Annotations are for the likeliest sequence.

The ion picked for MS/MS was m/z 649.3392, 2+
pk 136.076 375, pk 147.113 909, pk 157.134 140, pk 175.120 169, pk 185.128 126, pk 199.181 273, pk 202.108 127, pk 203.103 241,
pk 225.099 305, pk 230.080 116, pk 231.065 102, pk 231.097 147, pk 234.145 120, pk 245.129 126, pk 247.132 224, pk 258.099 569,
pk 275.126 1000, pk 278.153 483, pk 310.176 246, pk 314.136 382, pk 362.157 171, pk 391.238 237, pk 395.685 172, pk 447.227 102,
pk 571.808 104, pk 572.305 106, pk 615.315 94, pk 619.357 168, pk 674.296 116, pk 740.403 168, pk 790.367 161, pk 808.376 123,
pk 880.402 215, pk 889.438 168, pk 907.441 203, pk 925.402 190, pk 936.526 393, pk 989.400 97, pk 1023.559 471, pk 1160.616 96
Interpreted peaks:
136.076	Y immonium
147.113	y1
225.099	HS internal
247.132	a2
275.126	b2
278.153	y2
362.157	b3
391.238	y3
395.685	b7-H2O²⁺
447.227	SPVY internal
571.808	y10-H2O²⁺
572.305	y10-H2O²⁺ iso1
740.403	y6
790.367	b7-H2O
808.376	b7
889.438	b8-H2O
907.441	b8
936.526	y8
1023.559	y9
1160.616	y10
Assignment: HHSPVYSVIMK
Estimated probability: 0.99
PTMs: none
Chemical formula: C59H92N16O15S
Calculated monoisotopic mass: 1296.6649 Da
Error: -0.8 ppm
Backbone bonds with an ion: 8 of 10
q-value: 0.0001
Protein: Egg-specific protein (693022, Q17219)
Location: 106-116
Neutral mass: 1296.664 Da
Order not shown by the fragments: P4-V5, Y6-S7

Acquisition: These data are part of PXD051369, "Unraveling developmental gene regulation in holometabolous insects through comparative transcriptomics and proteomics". This sample is of Bombyx mori origin. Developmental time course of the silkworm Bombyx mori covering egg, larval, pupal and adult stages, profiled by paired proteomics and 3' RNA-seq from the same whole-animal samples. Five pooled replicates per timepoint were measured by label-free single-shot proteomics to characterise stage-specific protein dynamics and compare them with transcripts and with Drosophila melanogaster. Experimental condition: material: whole animal; time: egg, freshly laid (white); stage: egg. The proteins had been digested by trypsin. Fragment spectra were generated by HCD and measured on Orbitrap Exploris 480.